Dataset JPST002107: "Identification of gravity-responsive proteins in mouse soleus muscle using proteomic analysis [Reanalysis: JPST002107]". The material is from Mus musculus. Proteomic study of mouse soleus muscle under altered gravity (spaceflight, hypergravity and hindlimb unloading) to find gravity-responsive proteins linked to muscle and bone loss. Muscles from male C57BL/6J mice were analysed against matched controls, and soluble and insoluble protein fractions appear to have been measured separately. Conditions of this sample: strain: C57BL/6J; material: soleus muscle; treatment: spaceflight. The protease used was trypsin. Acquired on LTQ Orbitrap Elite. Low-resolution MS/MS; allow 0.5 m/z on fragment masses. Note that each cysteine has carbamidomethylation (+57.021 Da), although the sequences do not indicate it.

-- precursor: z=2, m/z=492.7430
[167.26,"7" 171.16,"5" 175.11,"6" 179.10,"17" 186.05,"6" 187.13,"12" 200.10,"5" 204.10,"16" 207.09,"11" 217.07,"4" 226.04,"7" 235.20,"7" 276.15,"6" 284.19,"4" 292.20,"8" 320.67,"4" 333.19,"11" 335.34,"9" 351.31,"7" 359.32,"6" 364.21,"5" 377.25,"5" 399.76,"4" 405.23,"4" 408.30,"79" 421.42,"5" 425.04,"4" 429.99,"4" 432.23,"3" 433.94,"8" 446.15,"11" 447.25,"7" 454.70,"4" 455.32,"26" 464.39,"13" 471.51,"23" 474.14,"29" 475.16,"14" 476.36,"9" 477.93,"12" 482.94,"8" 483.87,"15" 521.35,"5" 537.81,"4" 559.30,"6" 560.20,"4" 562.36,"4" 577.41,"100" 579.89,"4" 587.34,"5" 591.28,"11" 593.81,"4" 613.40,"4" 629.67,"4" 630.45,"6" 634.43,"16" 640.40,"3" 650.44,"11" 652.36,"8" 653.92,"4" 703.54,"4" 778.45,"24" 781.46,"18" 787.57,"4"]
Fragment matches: 577.41 b4; 408.30 y4; 455.32 b7^2; 778.45 y7; 781.46 b6; 179.10 a1; 204.10 y2; 634.43 b5; 483.87 prec-H2O^2; 464.39 b3; 187.13 y2-NH3; 207.09 b1; 650.44 y6; 333.19 y3-H2O; 335.34 b2; 351.31 y3; 559.30 b4-H2O; 521.35 y5
Top hit: (+43.01)-YKELGFQG 80%; YK(+43.01)ELGFQG 10%
The doubt is over which residue is modified.